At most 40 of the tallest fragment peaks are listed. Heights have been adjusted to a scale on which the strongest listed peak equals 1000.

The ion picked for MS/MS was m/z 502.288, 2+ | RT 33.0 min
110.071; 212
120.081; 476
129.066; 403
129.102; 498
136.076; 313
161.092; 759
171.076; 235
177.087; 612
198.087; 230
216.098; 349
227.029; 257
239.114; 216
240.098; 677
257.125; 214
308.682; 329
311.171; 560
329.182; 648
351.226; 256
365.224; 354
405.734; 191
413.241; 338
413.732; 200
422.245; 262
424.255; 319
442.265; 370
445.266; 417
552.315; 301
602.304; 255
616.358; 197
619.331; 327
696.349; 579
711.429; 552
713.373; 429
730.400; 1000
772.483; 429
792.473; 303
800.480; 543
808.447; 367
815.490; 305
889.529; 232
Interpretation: NPFRSKLAA
Confidence: near certain, 99%
Molecular formula: C45H74N14O12
Theoretical neutral mass: 1002.5611 Da
Intensity explained: 31%
Bonds covered: 5 of 8
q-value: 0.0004
Residues whose order the peaks leave open: F3-S5
Marked peaks:
* 120.081 = imm(F)
* 161.092 = y2
* 413.241 = b7-H2O++
* 413.732 = b7-NH3++
* 422.245 = b7++
* 445.266 = y8++
* 602.304 = b5
* 616.358 = int(PFRSK)
* 713.373 = b6-NH3
* 730.400 = b6
* 792.473 = y7
* 889.529 = y8

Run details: Origin (species): Homo sapiens. The sample: material: lung tumor tissue; clinical group: non-small cell lung carcinoma; extract: MHC class I immunoprecipitation (W6/32), eluted peptides. Sample preparation did not include digestion with a protease. These spectra were measured on orbitrap.